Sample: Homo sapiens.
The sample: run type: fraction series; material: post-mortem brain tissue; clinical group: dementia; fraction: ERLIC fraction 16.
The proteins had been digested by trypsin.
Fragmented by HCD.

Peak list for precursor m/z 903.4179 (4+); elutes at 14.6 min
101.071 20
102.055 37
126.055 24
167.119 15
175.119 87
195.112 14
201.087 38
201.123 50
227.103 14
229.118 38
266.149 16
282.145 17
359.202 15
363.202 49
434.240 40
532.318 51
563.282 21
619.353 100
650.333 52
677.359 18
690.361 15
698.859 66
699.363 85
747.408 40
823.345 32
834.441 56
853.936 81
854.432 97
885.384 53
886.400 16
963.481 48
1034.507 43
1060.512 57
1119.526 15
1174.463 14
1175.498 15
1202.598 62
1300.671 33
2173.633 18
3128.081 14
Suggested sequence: EVAENQQNQSSDPEEEKGSQPPPAAESQSSLR(+0.98)R
Assignment confidence: 90%
Modified residues: citrullination on R32 | Precursor error: +0.3 ppm | Intensity explained: 67% | Bonds covered: 11 of 32 | Protein: Band 4.1-like protein 2 (EPB41L2, O43491) | Taxon: Homo sapiens | Observed mass: 3609.642 Da | Order not fixed by the main ion series: E1-V2, A3-Q20, P23-A24, S30-R32
Peak labels:
  101.071 Q immonium
  102.055 a1
  167.119 int(PP-28)
  175.119 y1
  195.112 int(PP)
  201.087 int(AE)
  201.123 a2
  227.103 int(PE)
  229.118 b2
  266.149 int(PPA)
  282.145 b3-18
  363.202 int(PPPA)
  434.240 int(PPPAA)
  532.318 y4
  563.282 int(PPPAAE)
  619.353 y5
  650.333 y12(2+)
  698.859 y13(2+)
  699.363 y13(2+) M+1
  747.408 y6
  834.441 y7
  963.481 y8
  1034.507 y9
  1202.598 y11